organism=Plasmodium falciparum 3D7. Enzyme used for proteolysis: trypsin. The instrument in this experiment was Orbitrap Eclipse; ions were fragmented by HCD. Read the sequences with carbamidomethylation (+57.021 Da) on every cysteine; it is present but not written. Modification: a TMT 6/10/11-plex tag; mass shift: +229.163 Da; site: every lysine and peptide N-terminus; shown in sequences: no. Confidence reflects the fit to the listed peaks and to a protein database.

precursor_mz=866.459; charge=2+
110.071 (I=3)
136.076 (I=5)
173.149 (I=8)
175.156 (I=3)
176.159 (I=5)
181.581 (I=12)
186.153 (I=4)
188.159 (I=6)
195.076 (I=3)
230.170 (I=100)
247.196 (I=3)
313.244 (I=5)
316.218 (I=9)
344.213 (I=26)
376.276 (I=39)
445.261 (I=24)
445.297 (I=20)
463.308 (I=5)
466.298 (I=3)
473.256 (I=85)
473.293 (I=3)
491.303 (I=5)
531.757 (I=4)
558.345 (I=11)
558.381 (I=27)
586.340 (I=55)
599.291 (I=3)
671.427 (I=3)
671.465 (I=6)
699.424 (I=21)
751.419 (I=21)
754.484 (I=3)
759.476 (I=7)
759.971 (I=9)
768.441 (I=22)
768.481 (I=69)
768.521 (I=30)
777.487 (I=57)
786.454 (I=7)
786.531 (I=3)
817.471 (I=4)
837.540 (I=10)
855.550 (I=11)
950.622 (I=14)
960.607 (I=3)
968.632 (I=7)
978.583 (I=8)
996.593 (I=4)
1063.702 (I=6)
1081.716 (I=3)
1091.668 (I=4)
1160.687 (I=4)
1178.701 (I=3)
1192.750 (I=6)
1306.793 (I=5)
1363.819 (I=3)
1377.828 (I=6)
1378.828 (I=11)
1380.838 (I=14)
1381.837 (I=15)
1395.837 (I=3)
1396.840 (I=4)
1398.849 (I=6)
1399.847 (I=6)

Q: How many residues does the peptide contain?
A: Peptide length = 10 residues.

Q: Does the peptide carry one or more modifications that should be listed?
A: Yes. Modification(s): phosphorylation on S5 and phosphorylation on S9.

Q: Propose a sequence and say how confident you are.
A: NEIIS[+79.9663]PLLS[+79.9663]K
Probability: 0.99

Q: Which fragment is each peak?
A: {"376.28": "y1", "344.21": "b1", "473.26": "b2", "586.34": "b3", "699.42": "b4", "445.30": "y2-H3PO4", "558.38": "y3-H3PO4", "671.47": "y4-H3PO4", "768.52": "y5-H3PO4", "768.44": "b5-H3PO4", "978.58": "b7-H3PO4", "1091.67": "b8-H3PO4", "316.22": "a1", "445.26": "a2", "558.35": "a3", "671.43": "a4", "817.47": "prec-H3PO4²⁺", "230.17": "intact tag"}

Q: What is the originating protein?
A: Uncharacterized protein (PF3D7_1026600, Q8IJD6), residues 137 to 146.